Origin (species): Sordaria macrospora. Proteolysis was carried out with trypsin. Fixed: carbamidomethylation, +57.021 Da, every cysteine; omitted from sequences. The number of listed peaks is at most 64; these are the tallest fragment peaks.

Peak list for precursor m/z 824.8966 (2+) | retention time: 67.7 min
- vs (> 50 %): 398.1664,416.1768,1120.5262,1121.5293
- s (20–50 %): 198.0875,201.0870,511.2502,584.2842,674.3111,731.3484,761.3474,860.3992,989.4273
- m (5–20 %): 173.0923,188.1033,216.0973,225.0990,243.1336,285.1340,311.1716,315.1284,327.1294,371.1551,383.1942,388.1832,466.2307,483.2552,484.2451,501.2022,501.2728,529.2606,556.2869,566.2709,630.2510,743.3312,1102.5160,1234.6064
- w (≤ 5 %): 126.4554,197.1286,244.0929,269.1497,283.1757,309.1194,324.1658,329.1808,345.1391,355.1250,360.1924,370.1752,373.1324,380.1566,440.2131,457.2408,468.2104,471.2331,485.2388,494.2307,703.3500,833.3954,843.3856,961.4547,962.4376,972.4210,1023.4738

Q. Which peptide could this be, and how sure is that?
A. AENTIPYVSHFEEL
Probability correct: 99%

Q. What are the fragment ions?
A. a2 at 173.0923 | internal NT-CO at 188.1033 | internal NT-H2O at 198.0875 | b2 at 201.0870 | internal NT at 216.0973 | internal SH at 225.0990 | y2-H2O at 243.1336 | internal EN at 244.0929 | internal HF at 285.1340 | internal NTI-H2O at 311.1716 | b3 at 315.1284 | internal VSH at 324.1658 | internal ENT-H2O at 327.1294 | internal NTI at 329.1808 | internal ENT at 345.1391 | internal PYV at 360.1924 | a4 at 388.1832 | b4-H2O at 398.1664 | b4 at 416.1768 | internal VSHF at 471.2331 | b5-H2O at 511.2502 | b5 at 529.2606 | internal PYVSH at 584.2842 | y5 at 674.3111 | internal PYVSHF at 731.3484 | y6-H2O at 743.3312 | y6 at 761.3474 | y7 at 860.3992 | y8 at 1023.4738 | y9-H2O at 1102.5160 | y9 at 1120.5262 | y9 iso1 at 1121.5293

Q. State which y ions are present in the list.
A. y5, y6, y7, y8 and y9.

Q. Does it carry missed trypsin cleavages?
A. None were missed.

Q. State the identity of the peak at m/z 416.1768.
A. Peak at m/z 416.1768, assigned b4: the first 4 residues (AENT), charge 1+.

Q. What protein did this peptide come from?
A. Pyruvate kinase (SMACR_04927, A0A8S8ZME6), residues 368 to 381.